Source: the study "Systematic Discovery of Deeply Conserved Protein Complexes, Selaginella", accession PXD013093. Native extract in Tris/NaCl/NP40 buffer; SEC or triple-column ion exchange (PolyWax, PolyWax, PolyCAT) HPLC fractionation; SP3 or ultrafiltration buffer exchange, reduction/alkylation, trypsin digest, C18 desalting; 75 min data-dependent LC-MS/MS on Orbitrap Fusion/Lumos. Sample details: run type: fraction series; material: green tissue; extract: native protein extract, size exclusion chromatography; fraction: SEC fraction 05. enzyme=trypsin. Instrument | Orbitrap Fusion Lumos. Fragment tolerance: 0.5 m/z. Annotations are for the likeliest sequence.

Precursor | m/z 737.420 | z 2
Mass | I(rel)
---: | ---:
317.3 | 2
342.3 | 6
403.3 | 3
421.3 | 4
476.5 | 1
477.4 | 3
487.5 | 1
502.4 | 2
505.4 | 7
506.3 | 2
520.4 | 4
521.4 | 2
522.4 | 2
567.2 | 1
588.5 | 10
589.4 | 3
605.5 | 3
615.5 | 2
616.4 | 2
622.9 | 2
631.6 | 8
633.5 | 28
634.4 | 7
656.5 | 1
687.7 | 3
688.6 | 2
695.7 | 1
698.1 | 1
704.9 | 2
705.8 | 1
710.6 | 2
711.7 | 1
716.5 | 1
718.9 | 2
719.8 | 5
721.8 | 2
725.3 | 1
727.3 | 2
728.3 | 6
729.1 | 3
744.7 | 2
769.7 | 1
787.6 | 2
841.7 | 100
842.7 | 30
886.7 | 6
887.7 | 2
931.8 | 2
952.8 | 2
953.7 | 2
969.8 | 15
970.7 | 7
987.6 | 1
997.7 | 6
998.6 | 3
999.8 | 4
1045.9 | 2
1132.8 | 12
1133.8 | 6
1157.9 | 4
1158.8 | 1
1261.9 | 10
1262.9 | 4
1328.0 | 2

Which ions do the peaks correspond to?
mz,ion
317.3,y3 +GIK
588.5,y6 +TAV
687.7,y7 +V
841.7,y9 +PG
969.8,y10 +Q
1132.8,y11 +Y
1261.9,y12 +E
631.6,y12++
342.3,b3 +VIE
505.4,b4 +Y
633.5,b5 +Q
787.6,b7 +PG
886.7,b8 +V
987.6,b9 +T
1157.9,b11 +AV
1328.0,b13 +GI
952.8,y10-NH3
616.4,b5-NH3
477.4,a4
605.5,a5
506.3,b4 13C
589.4,y6 13C
634.4,b5 13C
842.7,y9 13C
887.7,b8 13C
953.7,y10-NH3 13C
1133.8,y11 13C
1158.8,b11 13C
1262.9,y12 13C

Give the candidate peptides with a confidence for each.
1. VIEYQPGVTAVGIK | almost certain, 99%

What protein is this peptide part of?
3-hydroxyacyl-[acyl-carrier-protein] dehydratase (SELMODRAFT_4755, D8T9Y5), residues 45 to 58; it is shared, with other genes numbering 1.

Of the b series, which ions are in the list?
b3, b4, b5, b7, b8, b9, b11 and b13.

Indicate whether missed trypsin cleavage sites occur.
Missed sites: 0.

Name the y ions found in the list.
y3, y6, y7, y9, y10, y11 and y12.